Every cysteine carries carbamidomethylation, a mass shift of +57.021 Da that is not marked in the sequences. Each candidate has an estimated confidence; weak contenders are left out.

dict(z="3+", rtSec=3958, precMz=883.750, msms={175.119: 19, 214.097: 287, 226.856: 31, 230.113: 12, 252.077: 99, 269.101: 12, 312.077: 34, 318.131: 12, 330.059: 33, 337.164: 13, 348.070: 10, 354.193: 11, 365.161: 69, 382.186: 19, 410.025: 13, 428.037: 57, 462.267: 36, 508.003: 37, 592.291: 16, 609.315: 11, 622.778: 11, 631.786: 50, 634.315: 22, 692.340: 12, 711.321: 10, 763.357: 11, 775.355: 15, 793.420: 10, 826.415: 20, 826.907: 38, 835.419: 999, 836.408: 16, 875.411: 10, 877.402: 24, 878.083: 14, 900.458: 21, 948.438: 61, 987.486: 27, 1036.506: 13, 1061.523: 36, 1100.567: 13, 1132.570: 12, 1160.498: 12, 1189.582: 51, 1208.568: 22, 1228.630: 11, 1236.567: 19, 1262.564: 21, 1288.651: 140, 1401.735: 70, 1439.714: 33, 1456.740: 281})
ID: GTQAHEWFQAHQQISPDLANSQR
Chance of being right: 60%
Neutral mass: 2648.228 Da
Peak labels: 175.119 y(1); 900.458 y(8); 987.486 y(9); 1100.567 y(10); 1228.630 y(11); 711.321 b(12)++; 775.355 b(13)++; 875.411 b(15)++; 878.083 precursor-NH3+++

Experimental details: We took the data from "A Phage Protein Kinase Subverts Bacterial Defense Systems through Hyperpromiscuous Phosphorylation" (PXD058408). This sample is of Escherichia coli origin. Recorded for this sample: material: cells. Cleavage enzyme: trypsin. These are HCD spectra.